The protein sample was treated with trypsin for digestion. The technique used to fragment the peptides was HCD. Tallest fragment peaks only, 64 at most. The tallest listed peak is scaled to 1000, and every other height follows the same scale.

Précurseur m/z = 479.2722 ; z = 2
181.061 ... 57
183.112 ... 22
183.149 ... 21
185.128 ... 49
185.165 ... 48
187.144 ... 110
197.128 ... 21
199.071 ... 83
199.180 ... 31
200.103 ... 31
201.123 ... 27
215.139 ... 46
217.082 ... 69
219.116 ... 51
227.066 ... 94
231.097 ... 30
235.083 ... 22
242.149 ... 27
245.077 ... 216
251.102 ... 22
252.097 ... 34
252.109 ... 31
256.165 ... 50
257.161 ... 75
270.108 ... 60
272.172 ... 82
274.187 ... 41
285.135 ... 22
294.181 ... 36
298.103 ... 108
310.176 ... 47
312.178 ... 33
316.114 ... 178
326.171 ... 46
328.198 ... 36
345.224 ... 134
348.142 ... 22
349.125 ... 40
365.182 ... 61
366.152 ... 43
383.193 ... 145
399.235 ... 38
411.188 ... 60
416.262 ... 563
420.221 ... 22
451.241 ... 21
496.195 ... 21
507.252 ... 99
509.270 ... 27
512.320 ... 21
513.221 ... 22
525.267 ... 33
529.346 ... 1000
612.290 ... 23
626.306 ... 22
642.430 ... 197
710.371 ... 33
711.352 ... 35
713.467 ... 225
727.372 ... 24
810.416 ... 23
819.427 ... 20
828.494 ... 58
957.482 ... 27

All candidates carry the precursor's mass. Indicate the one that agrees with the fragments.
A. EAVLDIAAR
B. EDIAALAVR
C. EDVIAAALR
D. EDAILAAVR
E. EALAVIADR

D, EDAILAAVR.

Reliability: very high
Fragment ions: 274.19: y_2 | 345.22: y_3 | 416.26: y_4 | 529.35: y_5 | 642.43: y_6 | 713.47: y_7 | 828.49: y_8 | 245.08: b_2 | 316.11: b_3 | 257.16: y_2-NH3 | 328.20: y_3-NH3 | 399.24: y_4-NH3 | 512.32: y_5-NH3 | 227.07: b_2-H2O | 298.10: b_3-H2O | 411.19: b_4-H2O | 217.08: a_2 | 185.13: internal-AI | 242.15: internal-AAV | 256.17: internal-LAA